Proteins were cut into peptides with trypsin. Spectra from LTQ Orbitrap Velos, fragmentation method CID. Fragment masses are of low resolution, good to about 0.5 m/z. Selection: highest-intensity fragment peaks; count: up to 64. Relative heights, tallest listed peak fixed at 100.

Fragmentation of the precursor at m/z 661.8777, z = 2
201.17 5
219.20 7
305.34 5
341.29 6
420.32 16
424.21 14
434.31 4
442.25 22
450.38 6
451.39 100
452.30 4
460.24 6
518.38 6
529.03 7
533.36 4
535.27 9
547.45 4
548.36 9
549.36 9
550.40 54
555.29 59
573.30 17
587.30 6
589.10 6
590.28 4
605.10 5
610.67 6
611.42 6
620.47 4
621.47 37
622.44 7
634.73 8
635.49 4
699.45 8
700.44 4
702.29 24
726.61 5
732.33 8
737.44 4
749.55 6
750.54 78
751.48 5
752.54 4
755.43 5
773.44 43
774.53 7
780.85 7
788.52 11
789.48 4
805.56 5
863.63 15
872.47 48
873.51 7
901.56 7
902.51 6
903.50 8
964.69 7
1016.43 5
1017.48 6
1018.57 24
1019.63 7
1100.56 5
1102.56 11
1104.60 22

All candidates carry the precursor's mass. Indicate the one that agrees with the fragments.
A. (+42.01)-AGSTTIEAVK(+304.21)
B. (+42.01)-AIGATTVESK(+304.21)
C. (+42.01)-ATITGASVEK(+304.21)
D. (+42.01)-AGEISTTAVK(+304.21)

Choice A, (+42.01)-AGSTTIEAVK(+304.21).

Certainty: 0.99
Annotation:
- b4-H2O, 341.29
- y1-NH3, 434.31
- b5-H2O, 442.25
- y1, 451.39
- y1 isotope, 452.30
- b5, 460.24
- y2, 550.40
- b6-H2O, 555.29
- b6, 573.30
- y3, 621.47
- y3 isotope, 622.44
- b7, 702.29
- y4, 750.54
- y4 isotope, 751.48
- b8-H2O, 755.43
- b8, 773.44
- b8 isotope, 774.53
- y5, 863.63
- b9, 872.47
- b9 isotope, 873.51
- y6, 964.69